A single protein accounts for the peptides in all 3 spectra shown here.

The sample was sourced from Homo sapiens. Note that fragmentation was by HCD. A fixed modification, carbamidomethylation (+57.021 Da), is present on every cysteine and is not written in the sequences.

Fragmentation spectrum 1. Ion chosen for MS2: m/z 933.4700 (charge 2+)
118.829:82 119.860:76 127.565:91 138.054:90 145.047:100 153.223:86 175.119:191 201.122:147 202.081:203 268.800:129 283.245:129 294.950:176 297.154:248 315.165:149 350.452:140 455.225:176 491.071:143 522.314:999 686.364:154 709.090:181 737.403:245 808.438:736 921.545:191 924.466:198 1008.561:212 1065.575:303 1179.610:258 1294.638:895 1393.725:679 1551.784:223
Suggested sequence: NSISAVDNGSLANTPHLR
Estimated confidence: 99%
Explained peaks: y1 at 175.119; internal SI at 201.122; b2 at 202.081; b3-H2O at 297.154; b3 at 315.165; b5-H2O at 455.225; y4 at 522.314; y6 at 737.403; y7 at 808.438; precursor-H2O++ at 924.466; y9 at 1008.561; y10 at 1065.575; y11 at 1179.610; y12 at 1294.638; y13 at 1393.725; y15 at 1551.784

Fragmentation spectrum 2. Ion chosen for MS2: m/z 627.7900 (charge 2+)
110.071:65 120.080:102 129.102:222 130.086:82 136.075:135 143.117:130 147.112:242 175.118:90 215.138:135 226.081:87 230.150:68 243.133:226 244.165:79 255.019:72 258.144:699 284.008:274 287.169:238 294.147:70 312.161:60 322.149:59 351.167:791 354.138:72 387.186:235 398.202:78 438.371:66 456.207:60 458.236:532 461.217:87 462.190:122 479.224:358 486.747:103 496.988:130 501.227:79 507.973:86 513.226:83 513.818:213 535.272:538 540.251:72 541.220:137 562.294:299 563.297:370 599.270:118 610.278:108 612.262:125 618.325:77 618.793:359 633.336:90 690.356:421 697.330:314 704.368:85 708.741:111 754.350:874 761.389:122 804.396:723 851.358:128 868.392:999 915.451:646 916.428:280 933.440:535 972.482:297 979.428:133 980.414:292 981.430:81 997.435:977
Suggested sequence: SGIENGAFQGM[Oxidation]K
Estimated confidence: 99%
Explained peaks: imm. F at 120.080; y1-H2O at 129.102; y1-NH3 at 130.086; y1 at 147.112; internal IE-CO at 215.138; a3 at 230.150; internal IE at 243.133; b3 at 258.144; y3-CH4SO at 287.169; y2 at 294.147; y3 at 351.167; b4 at 387.186; y4-H2O at 461.217; y4 at 479.224; b5 at 501.227; b6-NH3 at 541.220; y5-CH4SO at 562.294; b7-NH3 at 612.262; y6-CH4SO at 633.336; y7-CH4SO at 690.356; y6 at 697.330; y7 at 754.350; y8-CH4SO at 804.396; y8-NH3 at 851.358; y8 at 868.392; y9-CH4SO at 933.440; y9-H2O at 979.428; y9-NH3 at 980.414; y9 at 997.435

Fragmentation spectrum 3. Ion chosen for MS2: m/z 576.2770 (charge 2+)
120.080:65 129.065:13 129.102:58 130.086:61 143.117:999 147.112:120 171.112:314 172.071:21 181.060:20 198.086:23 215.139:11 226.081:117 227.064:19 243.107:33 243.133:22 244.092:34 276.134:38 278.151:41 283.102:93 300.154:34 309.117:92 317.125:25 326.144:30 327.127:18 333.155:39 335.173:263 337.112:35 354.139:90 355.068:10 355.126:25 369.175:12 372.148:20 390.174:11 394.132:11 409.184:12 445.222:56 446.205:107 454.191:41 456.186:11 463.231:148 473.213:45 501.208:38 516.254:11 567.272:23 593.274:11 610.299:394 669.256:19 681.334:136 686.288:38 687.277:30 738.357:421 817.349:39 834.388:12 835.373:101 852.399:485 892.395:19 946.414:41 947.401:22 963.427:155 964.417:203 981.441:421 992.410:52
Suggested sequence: GIENGAFQGMK
Estimated confidence: 99%
Explained peaks: imm. F at 120.080; internal GA at 129.065; y1-H2O at 129.102; y1-NH3 at 130.086; a2 at 143.117; y1 at 147.112; b2 at 171.112; internal NG at 172.071; internal IE-CO at 215.139; internal EN-H2O at 226.081; internal NGA at 243.107; internal IE at 243.133; internal EN at 244.092; internal FQ at 276.134; y2 at 278.151; b3 at 300.154; internal QGM at 317.125; internal FQG at 333.155; y3 at 335.173; internal ENGA at 372.148; internal NGAF at 390.174; y4-H2O at 445.222; y4-NH3 at 446.205; b5-NH3 at 454.191; y4 at 463.231; precursor-H2O++ at 567.272; y5-NH3 at 593.274; y5 at 610.299; y6 at 681.334; y7 at 738.357; y8-NH3 at 835.373; y8 at 852.399; y9-H2O at 963.427; y9-NH3 at 964.417; y9 at 981.441

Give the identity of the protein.
Decorin (DCN, P07585).

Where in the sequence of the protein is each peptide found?
SGIENGAFQGMK (189-200), GIENGAFQGMK (190-200), NSISAVDNGSLANTPHLR (255-272).

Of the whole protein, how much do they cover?
The sequence coverage is 30 of 359 residues, equal to 8%.